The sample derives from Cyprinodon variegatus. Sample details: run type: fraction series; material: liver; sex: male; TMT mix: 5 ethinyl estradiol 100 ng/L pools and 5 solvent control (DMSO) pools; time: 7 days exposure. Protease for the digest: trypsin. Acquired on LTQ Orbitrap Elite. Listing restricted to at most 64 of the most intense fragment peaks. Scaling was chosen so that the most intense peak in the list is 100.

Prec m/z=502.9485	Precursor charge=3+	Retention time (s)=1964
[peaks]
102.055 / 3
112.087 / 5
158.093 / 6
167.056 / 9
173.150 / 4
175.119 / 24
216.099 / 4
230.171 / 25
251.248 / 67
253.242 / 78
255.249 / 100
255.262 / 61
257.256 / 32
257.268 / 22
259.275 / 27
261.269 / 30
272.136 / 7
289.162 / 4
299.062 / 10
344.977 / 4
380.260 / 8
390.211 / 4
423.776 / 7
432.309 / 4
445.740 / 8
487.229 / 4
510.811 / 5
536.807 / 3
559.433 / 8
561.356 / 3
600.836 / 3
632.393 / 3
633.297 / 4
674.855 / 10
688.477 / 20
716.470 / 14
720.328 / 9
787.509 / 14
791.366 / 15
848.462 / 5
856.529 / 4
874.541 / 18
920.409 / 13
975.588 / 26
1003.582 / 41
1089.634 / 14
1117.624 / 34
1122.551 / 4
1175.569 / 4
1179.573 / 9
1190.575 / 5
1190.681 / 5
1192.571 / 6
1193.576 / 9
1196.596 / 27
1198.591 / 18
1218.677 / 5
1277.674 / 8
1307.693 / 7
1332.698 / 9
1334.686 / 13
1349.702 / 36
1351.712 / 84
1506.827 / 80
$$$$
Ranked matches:
1) [+229.1629]-K[+229.1629]EASENTNR (99%)
Modifications: a TMT 6/10/11-plex tag on the N-terminus and a TMT 6/10/11-plex tag on K1
Monoisotopic mass: 1505.8204 Da
Cleavages seen: 8 of 8
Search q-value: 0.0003
Source protein: Nuclear protein 1b (A0A3Q2D0X7)
Position in protein: 43-51
Organism: Cyprinodon variegatus
Residues whose order the peaks leave open: none
Peak assignments: {"1506.827": "prec", "1003.582": "b_5", "1117.624": "b_6", "975.588": "a_5", "230.171": "intact tag", "175.119": "y_1", "688.477": "a_2", "874.541": "b_4", "791.366": "y_7", "1089.634": "a_6", "787.509": "b_3", "716.470": "b_2", "920.409": "y_8", "720.328": "y_6", "559.433": "a_1", "272.136": "y_2-17", "158.093": "y_1-17", "1218.677": "b_7", "112.087": "immonium R-17", "1190.681": "a_7", "390.211": "y_3", "633.297": "y_5", "487.229": "y_4-17", "856.529": "b_4-18", "289.162": "y_2", "600.836": "b_7-18^2", "102.055": "immonium E"}